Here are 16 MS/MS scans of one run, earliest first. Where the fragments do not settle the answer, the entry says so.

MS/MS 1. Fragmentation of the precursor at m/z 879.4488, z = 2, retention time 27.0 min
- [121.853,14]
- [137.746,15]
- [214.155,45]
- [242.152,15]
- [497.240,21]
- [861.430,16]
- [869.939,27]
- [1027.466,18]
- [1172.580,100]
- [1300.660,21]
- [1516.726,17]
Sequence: QISQGAPITVDRDNDK with an M+1 precursor
Assignment confidence: 0.60
Alternatives: anything else (confidence 0.40)
Peak labels:
214.16 → a2
242.15 → b2
497.24 → b5-NH3
869.94 → precursor-H2O^2
1172.58 → y10
1300.66 → y12

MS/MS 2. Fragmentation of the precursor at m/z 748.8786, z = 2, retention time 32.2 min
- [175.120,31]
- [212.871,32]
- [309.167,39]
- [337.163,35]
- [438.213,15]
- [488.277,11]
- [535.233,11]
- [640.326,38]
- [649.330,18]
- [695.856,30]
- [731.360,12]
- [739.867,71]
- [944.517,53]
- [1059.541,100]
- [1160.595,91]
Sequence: AGAHTN[Deamidated]NTIQALER
Assignment confidence: 0.90
Mods: deamidation on N6; Chemical formula: C61H101N21O23; Monoisotopic mass: 1495.7379 Da; Error: +3.2 ppm; Protein's organism: Brucella abortus
Peak labels:
175.12 → y1
309.17 → a4
337.16 → b4
438.21 → b5
640.33 → y11-H2O^2
649.33 → y11^2
739.87 → precursor-H2O^2
944.52 → y8
1059.54 → y9
1160.60 → y10

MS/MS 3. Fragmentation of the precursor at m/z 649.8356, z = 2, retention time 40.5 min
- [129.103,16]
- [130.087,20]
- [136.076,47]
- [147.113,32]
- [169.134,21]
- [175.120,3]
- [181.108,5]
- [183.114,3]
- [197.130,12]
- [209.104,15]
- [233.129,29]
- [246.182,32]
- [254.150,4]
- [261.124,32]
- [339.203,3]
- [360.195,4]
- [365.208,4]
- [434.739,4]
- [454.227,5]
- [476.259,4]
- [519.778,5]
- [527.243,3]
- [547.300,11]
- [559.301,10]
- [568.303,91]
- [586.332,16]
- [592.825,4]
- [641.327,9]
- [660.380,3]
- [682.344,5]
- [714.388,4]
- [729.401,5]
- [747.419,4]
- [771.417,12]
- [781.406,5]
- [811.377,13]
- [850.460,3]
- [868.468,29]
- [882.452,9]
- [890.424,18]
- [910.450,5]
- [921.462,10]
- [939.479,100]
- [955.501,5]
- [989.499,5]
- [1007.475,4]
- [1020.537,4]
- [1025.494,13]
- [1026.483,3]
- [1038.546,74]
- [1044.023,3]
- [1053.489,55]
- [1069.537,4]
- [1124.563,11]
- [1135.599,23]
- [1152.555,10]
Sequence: YPVGTVVEGEVK with a sodium ion in place of a proton (+21.982 Da); the site is not settled
Assignment confidence: 0.90
Protein's organism: Brucella abortus
Peak labels:
129.10 → y1-H2O
130.09 → y1-NH3
136.08 → imm Y
147.11 → y1
169.13 → PV-CO internal
197.13 → PV internal
233.13 → a2
246.18 → y2
254.15 → PVG internal
261.12 → b2
360.20 → b3
454.23 → y4
519.78 → y10^2
559.30 → y11-H2O^2
568.30 → y11^2
641.33 → precursor-NH3^2
682.34 → y6
781.41 → y7
882.45 → y8
921.46 → y9-H2O
939.48 → y9
1020.54 → y10-H2O
1025.49 → a10
1038.55 → y10
1053.49 → b10
1124.56 → a11
1135.60 → y11
1152.56 → b11

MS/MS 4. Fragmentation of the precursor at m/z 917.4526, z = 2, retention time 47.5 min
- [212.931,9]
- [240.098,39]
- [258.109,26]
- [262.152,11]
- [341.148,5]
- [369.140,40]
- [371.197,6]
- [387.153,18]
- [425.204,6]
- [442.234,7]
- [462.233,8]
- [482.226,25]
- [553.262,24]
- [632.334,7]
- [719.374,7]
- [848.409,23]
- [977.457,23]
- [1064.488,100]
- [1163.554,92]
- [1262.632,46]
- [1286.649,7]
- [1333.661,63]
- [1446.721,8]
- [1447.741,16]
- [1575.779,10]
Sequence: EQEIAVVSEESGLAESR with an M+1 precursor
Assignment confidence: 0.99
Mods: none; Chemical formula: C75H125N21O32; Monoisotopic mass: 1831.8800 Da; Protein's organism: Brucella abortus
Peak labels:
240.10 → b2-H2O
258.11 → b2
262.15 → y2
369.14 → b3-H2O
387.15 → b3
442.23 → QEIA internal
462.23 → y4
482.23 → b4-H2O
553.26 → b5-H2O
632.33 → y6
719.37 → y7
848.41 → y8
977.46 → y9
1064.49 → y10
1163.55 → y11
1262.63 → y12
1333.66 → y13
1575.78 → y15

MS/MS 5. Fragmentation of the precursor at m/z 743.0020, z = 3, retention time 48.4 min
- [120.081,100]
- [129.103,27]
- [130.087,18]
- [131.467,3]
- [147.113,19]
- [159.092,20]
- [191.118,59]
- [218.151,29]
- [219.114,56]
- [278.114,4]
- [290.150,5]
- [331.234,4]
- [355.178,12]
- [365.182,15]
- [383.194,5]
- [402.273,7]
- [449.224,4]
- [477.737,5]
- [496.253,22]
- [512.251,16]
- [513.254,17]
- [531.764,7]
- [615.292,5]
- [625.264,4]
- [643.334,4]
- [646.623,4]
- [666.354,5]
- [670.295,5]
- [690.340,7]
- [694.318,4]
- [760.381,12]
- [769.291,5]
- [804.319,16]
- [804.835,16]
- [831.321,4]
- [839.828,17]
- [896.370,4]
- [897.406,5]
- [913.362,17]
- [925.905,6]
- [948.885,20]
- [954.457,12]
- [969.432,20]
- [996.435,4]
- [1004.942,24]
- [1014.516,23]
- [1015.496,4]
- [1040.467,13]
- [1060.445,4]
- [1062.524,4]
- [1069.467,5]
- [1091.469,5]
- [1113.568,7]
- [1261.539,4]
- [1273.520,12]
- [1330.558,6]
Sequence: FAASGWNTMAVDGHDQDAIAK plus a sodium ion in place of a proton (+21.982 Da), site not determined
Assignment confidence: 0.90
Protein's organism: Brucella abortus
Peak labels:
120.08 → imm F
129.10 → y1-H2O
130.09 → y1-NH3
147.11 → y1
159.09 → imm W
191.12 → a2
218.15 → y2
219.11 → b2
290.15 → b3
331.23 → y3
402.27 → y4
449.22 → y8^2
477.74 → y9^2
646.62 → y18^3
670.30 → y19^3
760.38 → y7
897.41 → y16^2
913.36 → b17^2
925.91 → y17^2
948.89 → b18^2
954.46 → y9
969.43 → y18^2
996.44 → b19-H2O^2
1004.94 → y19^2
1040.47 → y20^2
1091.47 → y10
1273.52 → b12
1330.56 → b13

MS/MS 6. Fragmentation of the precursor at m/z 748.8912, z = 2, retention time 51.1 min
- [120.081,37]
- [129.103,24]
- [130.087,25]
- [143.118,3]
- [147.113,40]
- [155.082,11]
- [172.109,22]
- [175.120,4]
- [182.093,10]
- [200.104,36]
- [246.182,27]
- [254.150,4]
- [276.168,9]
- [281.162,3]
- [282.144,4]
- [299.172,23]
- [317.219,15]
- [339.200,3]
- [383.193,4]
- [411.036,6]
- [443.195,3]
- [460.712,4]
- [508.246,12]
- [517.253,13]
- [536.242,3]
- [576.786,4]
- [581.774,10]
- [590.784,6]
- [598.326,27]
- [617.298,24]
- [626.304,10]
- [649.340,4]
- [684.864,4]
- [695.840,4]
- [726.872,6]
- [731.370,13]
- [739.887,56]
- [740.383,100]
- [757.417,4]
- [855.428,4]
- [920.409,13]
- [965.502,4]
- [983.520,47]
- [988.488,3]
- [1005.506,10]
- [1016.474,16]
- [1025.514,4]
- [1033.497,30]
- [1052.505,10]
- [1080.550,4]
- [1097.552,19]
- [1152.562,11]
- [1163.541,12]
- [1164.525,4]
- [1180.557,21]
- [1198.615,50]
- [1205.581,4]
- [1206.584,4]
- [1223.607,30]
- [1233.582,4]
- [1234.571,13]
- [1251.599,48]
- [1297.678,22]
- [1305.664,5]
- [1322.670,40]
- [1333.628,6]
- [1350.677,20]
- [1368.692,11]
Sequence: QAVTNPEGTLFAVK and a sodium ion in place of a proton (+21.982 Da), position not fixed by the fragments
Assignment confidence: 0.90
Protein's organism: Brucella abortus
Peak labels:
120.08 → imm F
129.10 → y1-H2O
130.09 → y1-NH3
147.11 → y1
172.11 → a2
182.09 → b2-H2O
200.10 → b2
246.18 → y2
281.16 → b3-H2O
282.14 → b3-NH3
299.17 → b3
317.22 → y3
383.19 → b4-NH3
649.34 → y12^2
684.86 → y13^2
739.89 → precursor-H2O^2
740.38 → precursor-NH3^2
920.41 → b9
965.50 → y9-H2O
983.52 → y9
1005.51 → a10
1016.47 → b10-NH3
1033.50 → b10
1097.55 → y10
1152.56 → a11
1163.54 → b11-NH3
1180.56 → b11
1198.62 → y11
1223.61 → a12
1233.58 → b12-H2O
1234.57 → b12-NH3
1251.60 → b12
1297.68 → y12
1322.67 → a13
1333.63 → b13-NH3
1350.68 → b13

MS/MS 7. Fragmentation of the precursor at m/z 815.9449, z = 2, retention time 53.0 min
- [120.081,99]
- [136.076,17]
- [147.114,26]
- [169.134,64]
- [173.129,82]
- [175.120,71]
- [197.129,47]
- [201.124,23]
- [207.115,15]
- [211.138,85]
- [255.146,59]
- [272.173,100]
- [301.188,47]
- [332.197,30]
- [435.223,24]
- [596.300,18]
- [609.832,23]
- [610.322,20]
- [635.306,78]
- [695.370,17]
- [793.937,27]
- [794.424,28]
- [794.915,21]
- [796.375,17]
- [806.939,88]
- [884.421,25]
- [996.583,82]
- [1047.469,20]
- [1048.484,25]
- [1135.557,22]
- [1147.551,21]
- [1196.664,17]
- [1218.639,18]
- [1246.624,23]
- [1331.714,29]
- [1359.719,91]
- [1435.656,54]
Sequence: LGLEAEPVSTQVIPR with a sodium ion in place of a proton (+21.982 Da) (unlocalised)
Assignment confidence: 0.40
Alternatives: anything else (confidence 0.60)
Peak labels:
169.13 → PV-CO internal
175.12 → y1
197.13 → PV internal
255.15 → y2-NH3
272.17 → y2
435.22 → b4
635.31 → b6
806.94 → precursor-H2O^2
996.58 → y9
1147.55 → b11
1196.66 → y11
1218.64 → a12
1246.62 → b12
1359.72 → b13

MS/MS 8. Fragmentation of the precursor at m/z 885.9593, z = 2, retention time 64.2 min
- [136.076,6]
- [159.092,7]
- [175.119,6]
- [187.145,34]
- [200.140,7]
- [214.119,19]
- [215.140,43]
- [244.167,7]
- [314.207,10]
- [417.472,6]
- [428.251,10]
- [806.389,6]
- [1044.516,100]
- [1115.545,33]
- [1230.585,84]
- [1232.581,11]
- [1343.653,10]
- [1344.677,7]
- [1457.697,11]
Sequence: TLVNIDAPAAAVAEMER
Assignment confidence: 0.90
Mods: none; Chemical formula: C75H127N21O26S; Monoisotopic mass: 1769.8982 Da; Error: +3.3 ppm; Protein's organism: Brucella abortus; Termini: one end was not made by the enzyme
Peak labels:
175.12 → y1
187.15 → a2
214.12 → VN internal
215.14 → b2
314.21 → b3
428.25 → b4
1044.52 → y10
1115.55 → y11
1230.59 → y12
1343.65 → y13
1457.70 → y14

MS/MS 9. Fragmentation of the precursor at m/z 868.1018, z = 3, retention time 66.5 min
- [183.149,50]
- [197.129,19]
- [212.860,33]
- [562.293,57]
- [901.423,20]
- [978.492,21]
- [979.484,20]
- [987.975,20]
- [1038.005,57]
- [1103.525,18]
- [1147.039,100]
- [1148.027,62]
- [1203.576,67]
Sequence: VPISMTTAALGGQFEVSTLDGTQTR with a sodium ion in place of a proton (+21.982 Da) (unlocalised)
Assignment confidence: 0.40
Alternatives: anything else (confidence 0.60)
Peak labels:
197.13 → b2
562.29 → y5
978.49 → y9
1038.01 → y20^2
1103.53 → y21^2
1147.04 → y22^2
1203.58 → y23^2

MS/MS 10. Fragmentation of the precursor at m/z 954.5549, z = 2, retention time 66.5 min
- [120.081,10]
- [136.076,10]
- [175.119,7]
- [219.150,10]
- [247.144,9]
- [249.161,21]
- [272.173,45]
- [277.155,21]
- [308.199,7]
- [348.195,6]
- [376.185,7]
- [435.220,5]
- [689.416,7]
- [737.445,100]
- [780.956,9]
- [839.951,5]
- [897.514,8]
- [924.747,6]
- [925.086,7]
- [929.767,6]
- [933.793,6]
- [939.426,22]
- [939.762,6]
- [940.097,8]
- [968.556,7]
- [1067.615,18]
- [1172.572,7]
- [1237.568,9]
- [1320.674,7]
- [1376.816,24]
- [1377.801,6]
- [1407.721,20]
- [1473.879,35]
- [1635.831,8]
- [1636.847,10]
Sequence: YLASPPLVVAHALAGTVTK
Assignment confidence: 0.90
Mods: none; Chemical formula: C89H146N22O24; Monoisotopic mass: 1907.0880 Da; Error: +3.8 ppm; Protein's organism: Brucella abortus; Termini: one end was not made by the enzyme
Peak labels:
136.08 → imm Y
249.16 → a2
277.16 → b2
308.20 → PPL internal
348.20 → b3
435.22 → b4
689.42 → y7
737.45 → y15^2
780.96 → y16^2
897.51 → y9
968.56 → y10
1067.62 → y11
1376.82 → y14
1473.88 → y15

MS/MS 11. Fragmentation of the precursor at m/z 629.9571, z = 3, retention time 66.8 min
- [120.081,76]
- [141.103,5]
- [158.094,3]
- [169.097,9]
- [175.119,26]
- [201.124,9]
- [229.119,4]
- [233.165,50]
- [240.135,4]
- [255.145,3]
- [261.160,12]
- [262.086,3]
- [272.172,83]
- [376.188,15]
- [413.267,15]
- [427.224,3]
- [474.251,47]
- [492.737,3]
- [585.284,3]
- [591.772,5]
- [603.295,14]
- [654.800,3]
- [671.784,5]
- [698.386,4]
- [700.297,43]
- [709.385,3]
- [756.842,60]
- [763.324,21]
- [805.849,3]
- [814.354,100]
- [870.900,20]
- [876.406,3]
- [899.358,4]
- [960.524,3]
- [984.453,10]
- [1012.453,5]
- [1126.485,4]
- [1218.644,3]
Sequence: no confident match

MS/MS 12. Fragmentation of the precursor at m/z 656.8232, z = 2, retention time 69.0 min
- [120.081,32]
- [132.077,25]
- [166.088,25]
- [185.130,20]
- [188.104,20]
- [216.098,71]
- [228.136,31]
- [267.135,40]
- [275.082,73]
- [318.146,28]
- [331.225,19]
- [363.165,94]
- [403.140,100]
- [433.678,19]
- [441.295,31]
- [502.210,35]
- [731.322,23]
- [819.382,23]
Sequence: NC[Carbamidomethyl]QVFVAINTF
Assignment confidence: 0.99
Mods: carbamidomethylation on C2; Chemical formula: C59H89N15O17S; Monoisotopic mass: 1311.6282 Da; Error: +2.8 ppm; Protein's organism: Brucella abortus; Termini: one end was not made by the enzyme
Peak labels:
120.08 → imm F
166.09 → y1
185.13 → AI internal
188.10 → NT-CO internal
216.10 → NT internal
228.14 → QV internal
267.14 → y2
275.08 → b2
363.17 → y3-H2O
403.14 → b3
502.21 → b4
731.32 → b6-NH3
819.38 → b7

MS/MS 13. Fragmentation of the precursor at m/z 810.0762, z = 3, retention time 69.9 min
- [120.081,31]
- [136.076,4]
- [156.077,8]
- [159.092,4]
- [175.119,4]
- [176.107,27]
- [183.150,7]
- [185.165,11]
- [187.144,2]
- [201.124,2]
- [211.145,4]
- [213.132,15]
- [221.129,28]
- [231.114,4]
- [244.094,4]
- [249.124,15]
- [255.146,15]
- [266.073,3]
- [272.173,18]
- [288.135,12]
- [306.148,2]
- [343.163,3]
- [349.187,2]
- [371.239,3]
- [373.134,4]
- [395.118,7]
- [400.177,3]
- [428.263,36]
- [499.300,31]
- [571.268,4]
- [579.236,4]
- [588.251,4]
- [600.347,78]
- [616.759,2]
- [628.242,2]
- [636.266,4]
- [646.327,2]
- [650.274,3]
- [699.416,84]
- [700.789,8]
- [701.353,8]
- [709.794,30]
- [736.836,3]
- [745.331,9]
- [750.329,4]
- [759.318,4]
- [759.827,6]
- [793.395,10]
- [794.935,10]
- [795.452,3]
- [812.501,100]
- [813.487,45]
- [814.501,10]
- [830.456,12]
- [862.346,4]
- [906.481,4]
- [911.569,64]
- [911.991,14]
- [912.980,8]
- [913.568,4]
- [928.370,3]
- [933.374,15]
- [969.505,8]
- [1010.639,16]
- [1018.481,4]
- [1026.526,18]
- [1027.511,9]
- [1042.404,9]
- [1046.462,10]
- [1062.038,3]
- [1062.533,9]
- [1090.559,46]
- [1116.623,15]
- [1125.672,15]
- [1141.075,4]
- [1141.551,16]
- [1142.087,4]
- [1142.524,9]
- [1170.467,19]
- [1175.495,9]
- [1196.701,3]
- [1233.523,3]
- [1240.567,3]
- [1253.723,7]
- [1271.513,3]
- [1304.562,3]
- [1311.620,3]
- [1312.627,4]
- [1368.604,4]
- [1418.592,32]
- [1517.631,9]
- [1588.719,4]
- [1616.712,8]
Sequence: FTGANDYAAIEGADVVIVTAGVPR plus a sodium ion in place of a proton (+21.982 Da), site not determined
Assignment confidence: 0.90
Protein's organism: Brucella abortus
Peak labels:
120.08 → imm F
136.08 → imm Y
175.12 → y1
201.12 → VT internal
221.13 → a2
231.11 → b2-H2O
244.09 → GAD internal
249.12 → b2
255.15 → y2-NH3
272.17 → y2
288.14 → b3-H2O
306.15 → b3
343.16 → GADV internal
371.24 → y3
373.13 → EGAD internal
428.26 → y4
499.30 → y5
600.35 → y6
628.24 → b6
699.42 → y7
812.50 → y8
862.35 → b8
911.57 → y9
933.37 → b9
969.51 → y19^2
1010.64 → y10
1026.53 → y20^2
1046.46 → b10
1062.04 → y21^2
1090.56 → y22^2
1125.67 → y11
1141.08 → y23^2
1175.50 → b11
1196.70 → y12
1253.72 → y13
1418.59 → b14
1616.71 → b16

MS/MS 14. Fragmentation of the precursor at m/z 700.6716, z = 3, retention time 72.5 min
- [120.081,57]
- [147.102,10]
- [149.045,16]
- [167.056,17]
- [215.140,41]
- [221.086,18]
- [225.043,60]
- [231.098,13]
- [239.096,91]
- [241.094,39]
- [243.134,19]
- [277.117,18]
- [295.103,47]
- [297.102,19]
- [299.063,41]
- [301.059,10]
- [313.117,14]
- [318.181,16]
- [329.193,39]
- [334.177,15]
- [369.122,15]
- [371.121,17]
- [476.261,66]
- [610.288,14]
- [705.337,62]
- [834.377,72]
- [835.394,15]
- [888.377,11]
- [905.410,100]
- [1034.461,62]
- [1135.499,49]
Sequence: IEYGLFEITEAENDFGPR
Assignment confidence: 0.90
Mods: none; Chemical formula: C95H138N22O32; Monoisotopic mass: 2098.9848 Da; Error: +3.9 ppm; Protein's organism: Brucella abortus
Peak labels:
120.08 → imm F
215.14 → a2
231.10 → TE internal
243.13 → b2
277.12 → FE internal
318.18 → GLF internal
329.19 → y3
334.18 → YGL internal
476.26 → y4
705.34 → y6
834.38 → y7
888.38 → y8-NH3
905.41 → y8
1034.46 → y9
1135.50 → y10

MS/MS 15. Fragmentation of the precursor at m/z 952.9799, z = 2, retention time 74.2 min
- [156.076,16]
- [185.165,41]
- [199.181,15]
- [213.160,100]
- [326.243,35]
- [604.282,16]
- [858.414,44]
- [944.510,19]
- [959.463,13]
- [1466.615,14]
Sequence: VLLLNDDYTPMEFVVH
Assignment confidence: 0.90
Mods: none; Chemical formula: C88H133N19O26S; Monoisotopic mass: 1903.9390 Da; Error: +3.3 ppm; Protein's organism: Brucella abortus; Termini: one end was not made by the enzyme
Peak labels:
156.08 → y1
185.17 → a2
213.16 → b2
326.24 → b3
604.28 → PMEFV internal
858.41 → y7
959.46 → y8
1466.62 → y12

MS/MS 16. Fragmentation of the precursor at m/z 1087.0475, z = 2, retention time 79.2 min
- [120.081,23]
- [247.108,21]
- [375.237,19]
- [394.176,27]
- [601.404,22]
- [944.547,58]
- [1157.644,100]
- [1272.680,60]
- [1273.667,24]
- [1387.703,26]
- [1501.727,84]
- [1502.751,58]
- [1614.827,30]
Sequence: YTFFLNDN[Deamidated]GGVLDDLIVTR
Assignment confidence: 0.90
Mods: deamidation on N8; Chemical formula: C99H149N23O32; Monoisotopic mass: 2172.0739 Da; Error: +3.0 ppm; Protein's organism: Brucella abortus
Peak labels:
120.08 → imm F
247.11 → b2-H2O
375.24 → y3
394.18 → b3-H2O
601.40 → y5
944.55 → y8
1157.64 → y11
1272.68 → y12
1387.70 → y13
1501.73 → y14
1614.83 → y15

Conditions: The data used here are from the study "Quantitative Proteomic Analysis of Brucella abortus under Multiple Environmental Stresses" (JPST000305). The analysed material came from Brucella abortus. Brucella abortus was exposed for 3 h to seven single stresses (serum, nutrient starvation, acid/heat/salt/osmotic, peroxide/nitric oxide, oxygen deficiency, iron limitation, polymyxin B) and a combined multi-stress, then compared with a control grown in tryptic soy broth. Label-free proteomics quantified the proteome changes, with two biological and two technical replicates per condition. Cells were washed, sonicated in lysis buffer, then proteins were reduced, alkylated and trypsin-digested in solution. Nano-LC C18, 195 min gradient, Q Exactive HF, data-dependent top-15 HCD, label-free quantification with Proteome Discoverer/SEQUEST. Recorded for this sample: strain: 104-M; material: cells. The enzyme used for digestion was trypsin.